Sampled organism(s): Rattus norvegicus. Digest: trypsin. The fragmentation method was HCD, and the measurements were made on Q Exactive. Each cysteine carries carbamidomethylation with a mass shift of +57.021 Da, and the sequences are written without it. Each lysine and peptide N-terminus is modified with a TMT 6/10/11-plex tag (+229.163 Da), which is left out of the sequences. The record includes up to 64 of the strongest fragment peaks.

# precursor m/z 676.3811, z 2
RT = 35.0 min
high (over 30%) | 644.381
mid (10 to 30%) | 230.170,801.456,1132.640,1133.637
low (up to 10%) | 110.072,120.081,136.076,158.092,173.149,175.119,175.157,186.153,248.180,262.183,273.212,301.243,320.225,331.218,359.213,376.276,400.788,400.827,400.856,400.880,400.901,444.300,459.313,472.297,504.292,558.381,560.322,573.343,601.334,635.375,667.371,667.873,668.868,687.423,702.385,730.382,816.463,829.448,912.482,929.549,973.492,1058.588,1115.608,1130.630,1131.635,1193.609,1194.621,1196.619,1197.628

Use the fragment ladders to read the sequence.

The neutral mass is 1350.748 Da for the 2+ precursor at m/z 676.3811.

b series (read from the N-terminus; start 1.007, a proton):
b1 359.213: +358.206 = E with the terminal +229.16
b2 472.297: +113.084 = L/I
b3 601.334: +129.037 = E
b4 730.382: +129.048 = E
b5 829.448: +99.066 = V
Between the last b ion and the whole peptide (MH+ - H2O): 504.30 = possibly K(+229.16) + M(+15.99) (order not shown)

So far the sequence reads ELEEV{504.30}, with masses in place of the unread parts. L = Leu or Ile.

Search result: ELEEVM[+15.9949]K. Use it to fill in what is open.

504.30 = M[+15.9949]K[+229.1629] (calculated 504.293)
Total: 1350.747 Da calculated, 1350.748 Da from the precursor.

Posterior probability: 0.98
Peak identities: y1 376.276, b1 359.213, b2 472.297, b3 601.334, b4 730.382, b5 829.448, y2-CH4SO 459.313, y3-CH4SO 558.381, y4-CH4SO 687.423, y5-CH4SO 816.463, y6-CH4SO 929.549, b6-CH4SO 912.482, a1 331.218, a2 444.300, a3 573.343, a4 702.385, a5 801.456, p-CH4SO(2+) 644.381, p-H2O(2+) 667.371, p-NH3(2+) 667.873, tag ion 230.170